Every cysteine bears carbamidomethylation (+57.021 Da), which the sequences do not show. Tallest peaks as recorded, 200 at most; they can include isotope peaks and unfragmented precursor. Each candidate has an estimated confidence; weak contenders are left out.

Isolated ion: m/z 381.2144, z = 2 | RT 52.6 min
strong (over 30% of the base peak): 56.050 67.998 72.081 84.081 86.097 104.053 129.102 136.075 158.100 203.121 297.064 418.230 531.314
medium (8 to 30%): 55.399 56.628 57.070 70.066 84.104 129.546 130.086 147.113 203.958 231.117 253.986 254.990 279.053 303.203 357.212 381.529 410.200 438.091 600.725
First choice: MVLDGVK [0.95]
Mods: none; Formula: C33H60N8O10S; Bonds covered: 4 of 6; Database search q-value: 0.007; Protein match: Trafficking protein particle complex subunit (C3747_97g160, A0A2V2WI27); Position in protein: 58-64; Measured neutral mass: 760.414 Da; Order not fixed by the main ion series: M1-V2, G5-V6
Fragment matches: 72.08 is Imm-V | 84.08 is Imm-K-NH3 | 86.10 is Imm-L/I | 104.05 is Imm-M | 129.10 is y1-H2O | 130.09 is y1-NH3 | 147.11 is y1 | 203.12 is a2 | 231.12 is b2 | 303.20 is y3 | 418.23 is y4 | 531.31 is y5

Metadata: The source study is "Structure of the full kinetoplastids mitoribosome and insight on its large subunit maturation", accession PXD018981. Organisms in this study: Leishmania tarentolae and Trypanosoma cruzi cruzi. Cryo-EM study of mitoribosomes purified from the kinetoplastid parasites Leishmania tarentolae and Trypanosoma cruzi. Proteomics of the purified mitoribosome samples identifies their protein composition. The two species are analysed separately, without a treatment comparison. Proteins were digested with trypsin. MS used: Q Exactive.